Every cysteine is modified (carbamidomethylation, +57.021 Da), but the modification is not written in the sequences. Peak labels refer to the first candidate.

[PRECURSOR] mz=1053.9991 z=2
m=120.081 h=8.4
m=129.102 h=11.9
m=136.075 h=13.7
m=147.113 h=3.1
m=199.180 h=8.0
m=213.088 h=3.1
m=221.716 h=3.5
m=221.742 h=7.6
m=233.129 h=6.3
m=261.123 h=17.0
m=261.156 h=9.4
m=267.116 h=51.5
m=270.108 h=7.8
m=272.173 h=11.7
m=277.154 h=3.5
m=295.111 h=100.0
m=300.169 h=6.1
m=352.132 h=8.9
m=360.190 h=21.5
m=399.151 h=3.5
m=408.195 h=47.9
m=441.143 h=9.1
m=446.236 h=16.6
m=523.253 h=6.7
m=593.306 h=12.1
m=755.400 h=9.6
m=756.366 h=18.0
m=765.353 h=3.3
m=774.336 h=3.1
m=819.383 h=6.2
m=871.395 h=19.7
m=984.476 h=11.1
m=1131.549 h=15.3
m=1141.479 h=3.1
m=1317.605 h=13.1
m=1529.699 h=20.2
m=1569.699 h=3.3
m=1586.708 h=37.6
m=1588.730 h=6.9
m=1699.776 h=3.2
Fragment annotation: 295.111 b(2); 267.116 a(2); 408.195 b(3); 1586.708 y(14); 1529.699 y(13); 871.395 y(7); 756.366 y(6); 446.236 y(4); 1131.549 y(9); 136.075 immonium Y; 1317.605 y(11); 593.306 y(5); 129.102 y(1)-H2O; 984.476 y(8); 261.156 y(2); 120.081 immonium F; 270.108 internal GPD; 277.154 internal YL; 399.151 internal PDGE; 765.353 y(13)++; 1569.699 y(14)-NH3; 1699.776 y(15); 213.088 internal PD; 147.113 y(1)
Interpretation: MYLIGPDGEFLDYFGQNK
Reliability: confident, 99%
Intensity explained: 76% | Protein match: Protein SCO1 homolog, mitochondrial (SCO1, O75880) | Protein positions: 264-281 | Species: Homo sapiens | Order not fixed by the main ion series: M1-Y2, P6-D7, G8-E9, G15-Q16

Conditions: The sample was sourced from Homo sapiens. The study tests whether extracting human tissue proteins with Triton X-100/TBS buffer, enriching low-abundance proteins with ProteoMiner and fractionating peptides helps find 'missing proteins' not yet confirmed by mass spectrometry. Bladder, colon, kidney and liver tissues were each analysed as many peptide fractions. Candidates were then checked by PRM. Tandem mass spectra were obtained by HCD.